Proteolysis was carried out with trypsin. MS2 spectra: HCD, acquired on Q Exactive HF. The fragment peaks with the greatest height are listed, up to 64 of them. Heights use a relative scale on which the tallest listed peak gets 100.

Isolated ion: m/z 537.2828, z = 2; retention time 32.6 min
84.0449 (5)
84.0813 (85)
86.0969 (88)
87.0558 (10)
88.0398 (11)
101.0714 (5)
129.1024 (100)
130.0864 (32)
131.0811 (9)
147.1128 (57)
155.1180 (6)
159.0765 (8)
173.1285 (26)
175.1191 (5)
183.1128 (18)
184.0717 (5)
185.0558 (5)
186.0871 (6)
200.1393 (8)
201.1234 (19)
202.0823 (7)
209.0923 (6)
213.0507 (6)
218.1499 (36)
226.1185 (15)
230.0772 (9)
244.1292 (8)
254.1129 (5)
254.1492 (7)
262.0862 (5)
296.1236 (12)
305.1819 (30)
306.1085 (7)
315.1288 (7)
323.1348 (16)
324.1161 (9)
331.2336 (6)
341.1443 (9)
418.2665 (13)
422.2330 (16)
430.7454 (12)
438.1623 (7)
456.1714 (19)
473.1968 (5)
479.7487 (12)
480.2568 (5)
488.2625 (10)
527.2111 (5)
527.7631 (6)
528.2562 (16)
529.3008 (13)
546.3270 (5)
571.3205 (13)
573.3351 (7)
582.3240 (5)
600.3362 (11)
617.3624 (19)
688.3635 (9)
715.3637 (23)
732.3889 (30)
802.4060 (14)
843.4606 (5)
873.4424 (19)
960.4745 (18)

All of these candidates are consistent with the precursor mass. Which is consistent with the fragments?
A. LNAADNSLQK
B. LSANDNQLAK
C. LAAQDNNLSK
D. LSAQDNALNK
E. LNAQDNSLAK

B, that is, LSANDNQLAK. Matched b and y ion counts: 2 for A, 9 for B, 2 for C, 5 for D and 5 for E.

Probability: 0.99
Fragment ions: 84.0449 imm Q-NH3 | 84.0813 imm K-NH3 | 86.0969 imm L/I | 87.0558 imm N | 88.0398 imm D | 101.0714 imm Q | 129.1024 y1-H2O | 130.0864 y1-NH3 | 147.1128 y1 | 173.1285 a2 | 183.1128 b2-H2O | 200.1393 y2-H2O | 201.1234 b2 | 218.1499 y2 | 254.1492 b3-H2O | 331.2336 y3 | 573.3351 y5 | 688.3635 y6 | 802.4060 y7 | 873.4424 y8 | 960.4745 y9